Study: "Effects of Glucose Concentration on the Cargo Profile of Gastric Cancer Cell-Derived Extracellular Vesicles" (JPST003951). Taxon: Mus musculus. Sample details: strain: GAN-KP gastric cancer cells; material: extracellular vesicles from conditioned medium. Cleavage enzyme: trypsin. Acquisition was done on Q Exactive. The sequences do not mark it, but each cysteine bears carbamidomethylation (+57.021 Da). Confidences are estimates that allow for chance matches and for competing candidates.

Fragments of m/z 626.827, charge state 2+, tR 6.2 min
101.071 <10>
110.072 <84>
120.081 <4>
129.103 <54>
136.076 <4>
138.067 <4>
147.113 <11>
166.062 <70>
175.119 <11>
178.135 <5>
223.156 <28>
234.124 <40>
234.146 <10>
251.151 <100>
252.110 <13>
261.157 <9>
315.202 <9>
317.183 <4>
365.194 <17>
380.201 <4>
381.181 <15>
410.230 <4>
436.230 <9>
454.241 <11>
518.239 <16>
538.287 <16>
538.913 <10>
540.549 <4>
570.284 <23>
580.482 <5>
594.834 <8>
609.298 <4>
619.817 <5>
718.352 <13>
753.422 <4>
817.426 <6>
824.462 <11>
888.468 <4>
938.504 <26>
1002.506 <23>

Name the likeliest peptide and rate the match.
1. IHNAVTVHM(ox)SK (0.99)

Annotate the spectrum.
110.072 [imm(H)], 129.103 [y1-18], 147.113 [y1], 223.156 [a2], 234.146 [y2], 251.151 [b2], 252.110 [int HN], 317.183 [y3-64], 365.194 [b3], 381.181 [y3], 436.230 [b4], 454.241 [y4-64], 518.239 [y4], 538.287 [y10-64^2+], 570.284 [y10^2+], 718.352 [y6], 753.422 [y7-64], 817.426 [y7], 824.462 [y8-64], 888.468 [y8], 938.504 [y9-64], 1002.506 [y9]

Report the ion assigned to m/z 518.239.
m/z 518.239, ion y4, the last 4 residues (HMSK), charge 1+.

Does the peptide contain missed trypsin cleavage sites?
No.

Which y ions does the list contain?
y1, y2, y3, y4, y6, y7, y8, y9 and y10.

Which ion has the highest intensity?
m/z 251.151 is assigned as b2, that is, the first 2 residues (IH), charge 1+.